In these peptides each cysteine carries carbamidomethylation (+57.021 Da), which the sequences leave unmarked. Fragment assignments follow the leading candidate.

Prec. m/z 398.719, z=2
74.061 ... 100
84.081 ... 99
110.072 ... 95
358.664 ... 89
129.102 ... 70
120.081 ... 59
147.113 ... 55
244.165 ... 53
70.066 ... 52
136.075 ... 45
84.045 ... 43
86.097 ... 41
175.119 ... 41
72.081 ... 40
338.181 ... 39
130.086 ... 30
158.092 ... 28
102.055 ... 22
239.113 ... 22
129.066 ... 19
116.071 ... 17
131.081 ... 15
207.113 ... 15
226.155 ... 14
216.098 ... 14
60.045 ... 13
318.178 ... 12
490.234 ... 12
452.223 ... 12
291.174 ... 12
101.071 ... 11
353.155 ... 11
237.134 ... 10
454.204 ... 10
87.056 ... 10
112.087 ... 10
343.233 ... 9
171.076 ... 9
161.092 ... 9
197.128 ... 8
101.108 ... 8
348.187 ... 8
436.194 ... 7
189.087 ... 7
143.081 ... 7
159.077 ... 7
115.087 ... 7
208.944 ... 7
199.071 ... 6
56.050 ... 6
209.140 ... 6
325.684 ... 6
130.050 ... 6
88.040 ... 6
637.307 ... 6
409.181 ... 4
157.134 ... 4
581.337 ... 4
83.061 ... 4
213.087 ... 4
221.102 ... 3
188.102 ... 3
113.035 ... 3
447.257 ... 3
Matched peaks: 147.113 y1; 244.165 y2; 343.233 y3; 581.337 y5; 291.174 y5^2+; 216.098 b2; 454.204 b4; 129.102 y1-H2O; 130.086 y1-NH3; 226.155 y2-H2O; 199.071 b2-NH3; 436.194 b4-H2O; 74.061 a1; 188.102 a2; 338.181 int. THV; 353.155 int. NTH; 452.223 int. NTHV; 70.066 imm P; 72.081 imm V; 84.081 imm K-NH3; 87.056 imm N; 101.108 imm K; 110.072 imm H
Likeliest peptide: TNTHVPK - probable, 90%
Mods: none | Formula: C34H57N11O11 | Matched intensity: 54% | Order taken from the database: T1-N2, T3-H4

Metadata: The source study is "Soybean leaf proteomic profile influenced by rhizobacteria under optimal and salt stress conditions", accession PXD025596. The sample analysed here came from Glycine max. Sample conditions: material: leaf; setting: growth chamber, vermiculite; time: 28 days after planting. The proteins underwent trypsin digestion. Acquisition was done on Q Exactive HF.